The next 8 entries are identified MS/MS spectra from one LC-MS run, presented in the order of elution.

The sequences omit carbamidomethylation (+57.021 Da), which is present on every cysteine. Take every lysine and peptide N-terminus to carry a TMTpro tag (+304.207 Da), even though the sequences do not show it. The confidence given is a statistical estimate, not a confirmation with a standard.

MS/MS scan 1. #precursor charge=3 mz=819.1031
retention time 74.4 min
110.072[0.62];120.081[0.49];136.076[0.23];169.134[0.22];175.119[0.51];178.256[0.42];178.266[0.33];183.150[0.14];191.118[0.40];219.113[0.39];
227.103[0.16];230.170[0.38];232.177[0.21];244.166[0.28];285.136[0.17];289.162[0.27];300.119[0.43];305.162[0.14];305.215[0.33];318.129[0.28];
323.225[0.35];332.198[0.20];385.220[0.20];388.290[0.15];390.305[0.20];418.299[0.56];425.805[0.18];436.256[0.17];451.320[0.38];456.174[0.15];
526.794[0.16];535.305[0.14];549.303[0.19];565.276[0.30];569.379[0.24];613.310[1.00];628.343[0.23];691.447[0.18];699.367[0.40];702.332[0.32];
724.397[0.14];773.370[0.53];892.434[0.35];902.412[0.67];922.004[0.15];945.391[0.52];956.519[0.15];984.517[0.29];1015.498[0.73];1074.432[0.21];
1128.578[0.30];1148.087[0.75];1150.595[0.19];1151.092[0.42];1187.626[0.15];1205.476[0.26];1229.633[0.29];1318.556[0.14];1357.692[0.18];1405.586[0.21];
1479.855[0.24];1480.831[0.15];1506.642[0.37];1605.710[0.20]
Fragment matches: {"175.119": "y1 +R", "613.310": "y4 +YQF", "945.391": "y7 +GCD", "1074.432": "y8 +E", "1205.476": "y9 +M", "1318.556": "y10 +L", "1405.586": "y11 +S", "1506.642": "y12 +T", "1605.710": "y13 +V", "418.299": "b1 +L", "425.805": "b2²⁺ +K", "569.379": "b5²⁺ +VTS", "691.447": "b7²⁺ +LM", "922.004": "b11²⁺", "305.162": "y2-NH3", "390.305": "a1", "120.081": "imm F", "136.076": "imm Y", "305.215": "whole tag"}
Top candidate: LKVTSLMEGCDYQFR (99%)

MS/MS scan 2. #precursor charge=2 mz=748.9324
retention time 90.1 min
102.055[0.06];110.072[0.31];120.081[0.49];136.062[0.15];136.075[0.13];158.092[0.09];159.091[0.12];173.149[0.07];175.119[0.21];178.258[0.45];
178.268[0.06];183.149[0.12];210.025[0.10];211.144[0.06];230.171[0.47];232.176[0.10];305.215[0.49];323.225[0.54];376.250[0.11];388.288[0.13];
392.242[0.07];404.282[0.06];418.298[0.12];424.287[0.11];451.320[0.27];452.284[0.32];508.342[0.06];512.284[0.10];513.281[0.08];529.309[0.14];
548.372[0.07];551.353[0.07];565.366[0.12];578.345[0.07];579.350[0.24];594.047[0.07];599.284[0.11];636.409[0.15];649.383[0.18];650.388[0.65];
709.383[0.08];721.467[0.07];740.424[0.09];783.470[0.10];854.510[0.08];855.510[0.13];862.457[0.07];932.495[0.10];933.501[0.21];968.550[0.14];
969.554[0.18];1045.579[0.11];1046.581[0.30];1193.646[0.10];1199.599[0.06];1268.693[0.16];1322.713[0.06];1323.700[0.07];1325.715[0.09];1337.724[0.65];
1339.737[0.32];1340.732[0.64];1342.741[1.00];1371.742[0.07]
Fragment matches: {"175.119": "y1 +R", "529.309": "y5", "932.495": "y9", "1045.579": "y10 +L", "452.284": "b1 +F", "565.366": "b2 +L", "636.409": "b3 +A", "783.470": "b4 +F", "854.510": "b5 +A", "968.550": "b6 +N", "158.092": "y1-NH3", "512.284": "y5-NH3", "424.287": "a1", "740.424": "precursor-NH3²⁺", "120.081": "imm F", "305.215": "whole tag"}
Top candidate: FLAFANPLSGR (99%)

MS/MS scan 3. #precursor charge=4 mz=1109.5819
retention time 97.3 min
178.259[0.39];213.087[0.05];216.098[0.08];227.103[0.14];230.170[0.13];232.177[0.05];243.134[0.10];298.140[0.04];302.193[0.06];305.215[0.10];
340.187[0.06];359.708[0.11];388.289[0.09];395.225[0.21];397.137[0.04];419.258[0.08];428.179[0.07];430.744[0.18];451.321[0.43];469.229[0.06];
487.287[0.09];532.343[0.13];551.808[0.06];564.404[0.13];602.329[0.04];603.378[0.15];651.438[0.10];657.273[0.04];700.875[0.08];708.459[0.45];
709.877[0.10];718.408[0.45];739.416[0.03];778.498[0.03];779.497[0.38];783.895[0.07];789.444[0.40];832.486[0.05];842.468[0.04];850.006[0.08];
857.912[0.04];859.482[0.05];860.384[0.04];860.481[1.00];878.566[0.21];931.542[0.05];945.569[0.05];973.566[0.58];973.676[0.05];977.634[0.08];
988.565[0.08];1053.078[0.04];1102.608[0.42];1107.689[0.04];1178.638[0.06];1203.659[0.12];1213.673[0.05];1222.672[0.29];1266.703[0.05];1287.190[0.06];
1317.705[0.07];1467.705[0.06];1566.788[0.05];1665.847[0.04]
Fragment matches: {"451.321": "y1 +K", "564.404": "y2 +L", "651.438": "y3 +S", "708.459": "y4 +G", "779.497": "y5 +A", "878.566": "y6 +V", "977.634": "y7 +V", "1266.703": "y9 +CE", "850.006": "y10²⁺ +K", "931.542": "y11²⁺ +Y", "988.565": "y12²⁺ +N", "1053.078": "y13²⁺ +E", "1222.672": "y16²⁺ +PEL", "1287.190": "y17²⁺ +E", "419.258": "b1 +N", "532.343": "b2 +L", "603.378": "b3 +A", "718.408": "b4 +D", "789.444": "b5 +A", "860.481": "b6 +A", "973.566": "b7 +I", "1102.608": "b8 +E", "1203.659": "b9 +T", "1317.705": "b10 +N", "1213.673": "y16-H2O²⁺", "842.468": "b6-H2O", "832.486": "a6", "945.569": "a7", "216.098": "TN internal", "227.103": "EP internal", "243.134": "IE internal", "340.187": "LEP internal", "469.229": "LEPE internal", "305.215": "whole tag"}
Top candidate: NLADAAIETNTEDSLEPELENYKCEVVAGSLK (99%)

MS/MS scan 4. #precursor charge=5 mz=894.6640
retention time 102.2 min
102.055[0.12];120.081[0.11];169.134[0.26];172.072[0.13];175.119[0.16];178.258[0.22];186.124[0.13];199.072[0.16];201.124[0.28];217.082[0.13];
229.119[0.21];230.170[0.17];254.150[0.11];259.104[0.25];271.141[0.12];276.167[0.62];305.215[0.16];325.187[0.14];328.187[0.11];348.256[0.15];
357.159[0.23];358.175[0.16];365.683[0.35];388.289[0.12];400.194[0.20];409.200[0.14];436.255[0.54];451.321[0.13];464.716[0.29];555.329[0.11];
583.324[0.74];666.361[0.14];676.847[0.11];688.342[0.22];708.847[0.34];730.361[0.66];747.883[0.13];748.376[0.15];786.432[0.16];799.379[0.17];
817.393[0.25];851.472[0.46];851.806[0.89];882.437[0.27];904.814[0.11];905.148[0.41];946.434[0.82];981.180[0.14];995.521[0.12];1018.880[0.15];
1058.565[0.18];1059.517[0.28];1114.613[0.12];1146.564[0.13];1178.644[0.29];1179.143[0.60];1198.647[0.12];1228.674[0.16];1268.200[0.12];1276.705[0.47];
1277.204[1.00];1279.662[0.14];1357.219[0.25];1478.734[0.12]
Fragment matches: {"175.119": "y1 +R", "276.167": "y2 +T", "688.342": "y5 +PWE", "747.883": "y12²⁺", "1114.613": "y16²⁺", "1178.644": "y18²⁺ +GA", "1276.705": "y20²⁺ +PV", "851.472": "y20³⁺", "904.814": "y21³⁺ +C", "436.255": "b1 +M", "583.324": "b2 +F", "730.361": "b3 +M(+15.99)", "817.393": "b4 +S", "946.434": "b5 +E", "1059.517": "b6 +L", "1268.200": "y20-NH3²⁺", "666.361": "b3-CH4SO", "799.379": "b4-H2O", "882.437": "b5-CH4SO", "995.521": "b6-CH4SO", "555.329": "a2", "254.150": "PVG internal", "259.104": "SGN internal", "271.141": "GNV internal", "325.187": "PVGA internal", "328.187": "VID internal", "357.159": "CPV internal", "358.175": "SGNV internal", "102.055": "imm E", "120.081": "imm F", "305.215": "whole tag", "851.806": "y20³⁺ M+1", "1179.143": "y18²⁺ M+1", "1277.204": "y20²⁺ M+1"}
Top candidate: MFM(+15.99)SELSGNVIDICPVGALTSKPYAFTARPWETR (90%)

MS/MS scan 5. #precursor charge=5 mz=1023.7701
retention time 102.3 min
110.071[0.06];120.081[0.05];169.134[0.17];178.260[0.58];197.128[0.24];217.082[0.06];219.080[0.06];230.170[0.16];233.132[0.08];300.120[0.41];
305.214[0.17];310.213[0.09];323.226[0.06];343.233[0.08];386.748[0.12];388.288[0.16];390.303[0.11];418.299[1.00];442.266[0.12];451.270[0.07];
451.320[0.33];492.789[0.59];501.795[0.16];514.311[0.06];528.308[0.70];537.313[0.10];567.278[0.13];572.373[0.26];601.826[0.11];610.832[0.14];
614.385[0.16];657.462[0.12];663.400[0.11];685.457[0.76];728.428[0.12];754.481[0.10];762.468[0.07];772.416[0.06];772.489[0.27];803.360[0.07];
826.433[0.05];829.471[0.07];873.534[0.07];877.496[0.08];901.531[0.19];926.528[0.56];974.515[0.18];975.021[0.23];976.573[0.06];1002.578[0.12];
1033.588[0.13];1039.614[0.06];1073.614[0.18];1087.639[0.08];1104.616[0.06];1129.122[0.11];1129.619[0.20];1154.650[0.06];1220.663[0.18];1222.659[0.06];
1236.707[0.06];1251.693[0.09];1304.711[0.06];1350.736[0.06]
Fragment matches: {"451.320": "y1 +K", "614.385": "y2 +Y", "728.428": "y3 +N", "829.471": "y4 +T", "926.528": "y5 +P", "1039.614": "y6 +I", "418.299": "b1 +L", "572.373": "b3 +PG", "685.457": "b4 +I", "772.489": "b5 +S", "901.531": "b6 +E", "1002.578": "b7 +T", "1073.614": "b8 +A", "1220.663": "b9 +M(+15.99)", "1350.736": "y10-CH4SO", "754.481": "b5-H2O", "390.303": "a1", "657.462": "a4", "873.534": "a6", "169.134": "PV-CO internal", "197.128": "PV internal", "217.082": "SE internal", "219.080": "AM(+15.99) internal", "310.213": "IPV internal", "663.400": "TKE internal", "762.468": "VTKE internal", "110.071": "imm H", "120.081": "imm F", "305.214": "whole tag"}
Top candidate: LPGISETAM(+15.99)IFAGVDVTKEPIPVLPTVHYNM(+15.99)GGIPTNYK (90%)

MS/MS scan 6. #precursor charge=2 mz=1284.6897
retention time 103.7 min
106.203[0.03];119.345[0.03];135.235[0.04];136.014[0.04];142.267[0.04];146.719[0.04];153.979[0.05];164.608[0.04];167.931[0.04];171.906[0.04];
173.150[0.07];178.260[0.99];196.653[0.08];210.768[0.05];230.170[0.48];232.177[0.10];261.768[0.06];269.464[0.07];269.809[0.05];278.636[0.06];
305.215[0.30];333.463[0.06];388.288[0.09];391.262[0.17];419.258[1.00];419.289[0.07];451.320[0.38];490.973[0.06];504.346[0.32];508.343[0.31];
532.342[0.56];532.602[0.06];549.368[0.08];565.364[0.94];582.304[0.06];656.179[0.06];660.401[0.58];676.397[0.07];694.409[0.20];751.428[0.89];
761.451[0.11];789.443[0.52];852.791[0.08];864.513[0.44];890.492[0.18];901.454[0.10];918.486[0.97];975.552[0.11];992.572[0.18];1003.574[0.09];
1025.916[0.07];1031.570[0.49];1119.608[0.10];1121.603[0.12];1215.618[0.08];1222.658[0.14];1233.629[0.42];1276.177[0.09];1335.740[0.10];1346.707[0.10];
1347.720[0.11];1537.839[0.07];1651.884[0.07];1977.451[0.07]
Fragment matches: {"451.320": "y1 +K", "508.343": "y2 +G", "565.364": "y3 +G", "694.409": "y4 +E", "751.428": "y5 +G", "864.513": "y6 +L", "992.572": "y7 +Q", "1121.603": "y8 +E", "1222.658": "y9 +T", "1335.740": "y10 +L", "419.258": "b1 +N", "532.342": "b2 +L", "660.401": "b3 +Q", "789.443": "b4 +E", "918.486": "b5 +E", "1031.570": "b6 +I", "1233.629": "b8 +SD", "1346.707": "b9 +L", "676.397": "y4-H2O", "975.552": "y7-NH3", "901.454": "b5-NH3", "1215.618": "b8-H2O", "391.262": "a1", "504.346": "a2", "761.451": "a4", "890.492": "a5", "1003.574": "a6", "1276.177": "precursor-NH3²⁺", "305.215": "whole tag", "1347.720": "b9 M+1"}
Top candidate: NLQEEISDLTEQLGEGGK (99%)

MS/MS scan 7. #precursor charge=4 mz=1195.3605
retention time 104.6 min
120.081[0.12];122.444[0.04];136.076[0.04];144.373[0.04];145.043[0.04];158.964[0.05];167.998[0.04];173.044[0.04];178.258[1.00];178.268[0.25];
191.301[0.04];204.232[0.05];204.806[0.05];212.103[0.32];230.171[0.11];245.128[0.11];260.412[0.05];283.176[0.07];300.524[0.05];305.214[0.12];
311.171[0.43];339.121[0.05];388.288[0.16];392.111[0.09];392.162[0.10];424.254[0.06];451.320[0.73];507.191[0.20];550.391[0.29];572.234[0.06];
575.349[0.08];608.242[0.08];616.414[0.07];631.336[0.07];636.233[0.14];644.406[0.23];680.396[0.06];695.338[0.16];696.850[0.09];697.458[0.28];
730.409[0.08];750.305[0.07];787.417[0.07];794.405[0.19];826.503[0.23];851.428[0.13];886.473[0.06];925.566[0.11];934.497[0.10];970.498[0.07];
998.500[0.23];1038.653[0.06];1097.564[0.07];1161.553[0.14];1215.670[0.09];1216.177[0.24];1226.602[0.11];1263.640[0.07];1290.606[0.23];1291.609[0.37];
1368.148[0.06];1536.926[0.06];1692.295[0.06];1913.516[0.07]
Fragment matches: {"451.320": "y1 +K", "550.391": "y2 +V", "697.458": "y3 +F", "826.503": "y4 +E", "925.566": "y5 +V", "1038.653": "y6 +L", "1215.670": "y15²⁺", "695.338": "b3 +M(+15.99)NE", "794.405": "b4 +V", "851.428": "b5 +G", "998.500": "b6 +F", "1161.553": "b7 +Y", "1290.606": "b8 +E", "575.349": "y7-H2O²⁺", "631.336": "b3-CH4SO", "730.409": "b4-CH4SO", "934.497": "b6-CH4SO", "1097.564": "b7-CH4SO", "1226.602": "b8-CH4SO", "424.254": "a1", "970.498": "a6", "311.171": "PNV internal", "392.111": "M(+15.99)DE internal", "392.162": "PFM(+15.99) internal", "507.191": "PFM(+15.99)D internal", "636.233": "PFM(+15.99)DE internal", "644.406": "PNK internal", "120.081": "imm F", "136.076": "imm Y", "305.214": "whole tag", "1216.177": "y15²⁺ M+1", "1291.609": "b8 M+1"}
Top candidate: M(+15.99)NEVGFYEPFM(+15.99)DEPNVIPNKPYTEEELVEFVK (90%)

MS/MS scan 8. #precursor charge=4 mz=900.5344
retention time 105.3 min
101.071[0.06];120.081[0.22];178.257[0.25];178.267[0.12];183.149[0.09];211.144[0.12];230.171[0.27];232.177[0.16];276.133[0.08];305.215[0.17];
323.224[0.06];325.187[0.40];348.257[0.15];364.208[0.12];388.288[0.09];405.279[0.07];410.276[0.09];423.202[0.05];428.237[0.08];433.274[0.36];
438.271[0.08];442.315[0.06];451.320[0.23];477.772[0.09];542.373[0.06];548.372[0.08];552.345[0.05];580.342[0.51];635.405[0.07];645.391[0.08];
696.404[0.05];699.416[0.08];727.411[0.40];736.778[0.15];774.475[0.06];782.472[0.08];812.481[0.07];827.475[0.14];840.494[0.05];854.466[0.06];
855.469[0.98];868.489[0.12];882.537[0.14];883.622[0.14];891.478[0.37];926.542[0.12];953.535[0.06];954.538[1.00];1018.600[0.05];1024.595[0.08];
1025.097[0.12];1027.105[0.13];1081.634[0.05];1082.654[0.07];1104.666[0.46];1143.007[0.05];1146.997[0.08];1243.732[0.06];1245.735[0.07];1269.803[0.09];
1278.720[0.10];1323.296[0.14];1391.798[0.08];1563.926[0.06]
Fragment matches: {"451.320": "y1 +K", "883.622": "y2 +K", "442.315": "y2²⁺", "542.373": "y4²⁺ +TV", "1269.803": "y6 +GE", "635.405": "y6²⁺", "782.472": "y8²⁺ +FF", "1104.666": "y11²⁺ +PKD", "736.778": "y11³⁺", "774.475": "y12³⁺ +I", "812.481": "y13³⁺ +N", "1323.296": "y15²⁺ +PL", "882.537": "y15³⁺", "433.274": "b1 +Q", "580.342": "b2 +F", "727.411": "b3 +F", "855.469": "b4 +Q", "954.538": "b5 +V", "1278.720": "b8 +PLN", "1391.798": "b9 +I", "1018.600": "b12²⁺ +PKD", "405.279": "a1", "552.345": "a2", "699.416": "a3", "827.475": "a4", "926.542": "a5", "183.149": "PL-CO internal", "211.144": "PL internal", "276.133": "FQ internal", "325.187": "QVP internal", "423.202": "FFQ internal", "438.271": "QVPL internal", "645.391": "PKD internal", "101.071": "imm Q", "120.081": "imm F", "305.215": "whole tag"}
Top candidate: QFFQVPLNIPKDFFGETVKK (99%)

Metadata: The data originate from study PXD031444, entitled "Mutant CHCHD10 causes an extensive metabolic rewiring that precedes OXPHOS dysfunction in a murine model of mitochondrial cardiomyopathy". The sample is from Mus musculus. Experimental condition: material: heart. The peptides come from proteins digested with trypsin. Spectra were acquired by HCD fragmentation; the instrument was Orbitrap Fusion Lumos.